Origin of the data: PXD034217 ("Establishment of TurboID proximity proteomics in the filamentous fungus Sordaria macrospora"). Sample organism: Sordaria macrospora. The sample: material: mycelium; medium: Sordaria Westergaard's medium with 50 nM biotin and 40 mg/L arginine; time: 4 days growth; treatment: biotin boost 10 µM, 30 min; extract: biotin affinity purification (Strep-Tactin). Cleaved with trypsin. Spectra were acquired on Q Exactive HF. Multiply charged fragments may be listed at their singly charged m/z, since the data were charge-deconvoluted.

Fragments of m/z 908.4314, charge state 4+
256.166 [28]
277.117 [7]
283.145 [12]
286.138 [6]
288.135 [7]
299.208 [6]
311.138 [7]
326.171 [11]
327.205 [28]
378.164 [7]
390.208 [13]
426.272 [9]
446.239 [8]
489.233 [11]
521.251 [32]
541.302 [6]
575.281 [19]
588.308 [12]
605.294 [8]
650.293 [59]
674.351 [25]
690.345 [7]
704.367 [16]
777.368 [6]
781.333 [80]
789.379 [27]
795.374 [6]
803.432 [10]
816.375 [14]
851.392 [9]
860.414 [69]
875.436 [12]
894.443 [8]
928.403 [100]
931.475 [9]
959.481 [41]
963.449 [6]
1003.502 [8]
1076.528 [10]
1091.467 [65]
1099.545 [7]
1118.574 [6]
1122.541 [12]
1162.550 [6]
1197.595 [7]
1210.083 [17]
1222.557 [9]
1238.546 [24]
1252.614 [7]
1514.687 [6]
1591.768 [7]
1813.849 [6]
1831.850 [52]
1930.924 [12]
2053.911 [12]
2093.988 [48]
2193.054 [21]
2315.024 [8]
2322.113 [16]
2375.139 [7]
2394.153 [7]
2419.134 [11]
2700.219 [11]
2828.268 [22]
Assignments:
390.208 y3
521.251 y4
650.293 y5
781.333 y6
928.403 y7
1091.467 y8
1238.546 y9
2053.911 y16
2700.219 y22
2828.268 y24
256.166 b3
327.205 b4
426.272 b5
541.302 b6
704.367 b7
803.432 b8
931.475 b10
2375.139 b23-H2O
299.208 a4
277.117 EF internal
283.145 FY-CO internal
286.138 AVD internal
311.138 FY internal
378.164 VDY internal
Top candidate: AALAVDYVGAGTVEFILDKDTNEFYFMEMNTR [90%]
Molecular formula: C163H244N38O52S2 | Mass error: -2.6 ppm | Cleavages seen: 15 of 31 | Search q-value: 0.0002 | From protein: Uncharacterized protein (SMACR_01282, A0A8S8ZXI4) | Precursor neutral mass: 3629.696 Da